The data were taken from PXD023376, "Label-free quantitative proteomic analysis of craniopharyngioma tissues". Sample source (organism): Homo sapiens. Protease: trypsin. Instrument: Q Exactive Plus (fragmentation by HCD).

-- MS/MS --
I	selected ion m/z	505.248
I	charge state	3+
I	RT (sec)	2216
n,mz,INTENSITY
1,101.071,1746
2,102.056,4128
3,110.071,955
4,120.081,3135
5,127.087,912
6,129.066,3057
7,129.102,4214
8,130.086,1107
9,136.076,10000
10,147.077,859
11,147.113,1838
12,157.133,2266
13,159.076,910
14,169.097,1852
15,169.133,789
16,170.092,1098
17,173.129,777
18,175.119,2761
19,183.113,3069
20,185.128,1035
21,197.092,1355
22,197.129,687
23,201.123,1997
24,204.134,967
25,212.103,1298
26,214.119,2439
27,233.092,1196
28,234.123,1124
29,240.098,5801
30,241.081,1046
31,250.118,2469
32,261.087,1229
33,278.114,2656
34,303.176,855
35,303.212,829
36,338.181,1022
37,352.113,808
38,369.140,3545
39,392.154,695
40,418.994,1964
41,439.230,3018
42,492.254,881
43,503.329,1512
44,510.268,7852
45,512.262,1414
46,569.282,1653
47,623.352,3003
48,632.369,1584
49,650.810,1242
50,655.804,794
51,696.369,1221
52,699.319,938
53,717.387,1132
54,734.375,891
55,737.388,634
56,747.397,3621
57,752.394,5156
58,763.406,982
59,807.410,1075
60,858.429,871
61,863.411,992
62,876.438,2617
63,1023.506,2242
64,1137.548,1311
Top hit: VNYNFEDETVRK
P(correct): 0.99
Molecular formula: C66H100N18O23 | Calculated mass: 1512.7209 Da | Share of listed intensity explained: 38% | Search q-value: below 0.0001 | Species: Homo sapiens | Observed mass: 1512.722 Da
Marked peaks:
y1 +K: 147.113
y2 +R: 303.212
y4 +TV: 503.329
y5 +E: 632.369
y6 +D: 747.397
y7 +E: 876.438
y8 +F: 1023.506
y8++: 512.262
y9 +N: 1137.548
y9++: 569.282
y10++ +Y: 650.810
b2 +VN: 214.119
y1-H2O: 129.102
y1-NH3: 130.086
y7-H2O: 858.429
y11-NH3++: 699.319
b2-NH3: 197.092
NYN internal: 392.154
Imm-E: 102.056
Imm-F: 120.081
Imm-Y: 136.076